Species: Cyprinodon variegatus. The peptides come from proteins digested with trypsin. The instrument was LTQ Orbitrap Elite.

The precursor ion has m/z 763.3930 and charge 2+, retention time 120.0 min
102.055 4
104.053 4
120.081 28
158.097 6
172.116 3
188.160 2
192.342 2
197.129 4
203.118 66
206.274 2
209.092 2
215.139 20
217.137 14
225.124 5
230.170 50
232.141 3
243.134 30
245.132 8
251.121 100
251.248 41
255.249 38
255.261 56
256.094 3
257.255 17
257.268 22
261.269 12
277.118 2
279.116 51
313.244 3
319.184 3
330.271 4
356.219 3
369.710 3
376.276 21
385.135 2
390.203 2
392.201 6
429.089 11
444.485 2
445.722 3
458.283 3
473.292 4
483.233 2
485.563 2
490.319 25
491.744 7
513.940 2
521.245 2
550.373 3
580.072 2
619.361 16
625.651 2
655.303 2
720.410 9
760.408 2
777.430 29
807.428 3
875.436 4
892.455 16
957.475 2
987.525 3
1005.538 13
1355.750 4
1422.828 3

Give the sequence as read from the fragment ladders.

A precursor at m/z 763.3930 with charge 2+ means a neutral mass of 1524.771 Da.

The y-ion series, read from the C-terminus, with a start of 19.018 (water plus a proton):
y1 376.276: +357.258 = K(+229.16)
y2 490.319: +114.043 = N
y3 619.361: +129.042 = E
y4 720.410: +101.049 = T
y5 777.430: +57.020 = G
y6 892.455: +115.025 = D
y7 1005.538: +113.083 = L/I
From the final y ion to the full peptide (MH+): 520.24 = residues not identified by this step

Reading the b ions from the N-terminus, with a proton (1.007) as the start:
b2 279.116: +278.109 = a gap that fits D + Y, or F + M (order open)
b3 392.201: +113.085 = L/I
b4 521.245: +129.044 = E

Sequence with mass gaps: <278.109>LELDGTENK[TMT6plex]. Mass does not tell L from I, so L stands for either.

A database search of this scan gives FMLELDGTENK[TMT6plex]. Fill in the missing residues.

278.109: FM, 278.109 by calculation
Peptide mass: 1524.770 Da (calculated).

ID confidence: secure
Labelled peaks: [(251.121, "a2"), (279.116, "b2"), (230.170, "whole tag"), (243.134, "int(LE)"), (777.430, "y5"), (120.081, "imm F"), (490.319, "y2"), (376.276, "y1"), (215.139, "int(LE-CO)"), (892.455, "y6"), (619.361, "y3"), (217.137, "int(ML-CO)"), (1005.538, "y7"), (720.410, "y4"), (245.132, "int(ML)"), (392.201, "b3"), (225.124, "int(LE-H2O)"), (875.436, "y6-NH3"), (102.055, "imm E"), (473.292, "y2-NH3"), (104.053, "imm M"), (987.525, "y7-H2O"), (356.219, "int(LEL)"), (760.408, "y5-NH3"), (521.245, "b4")]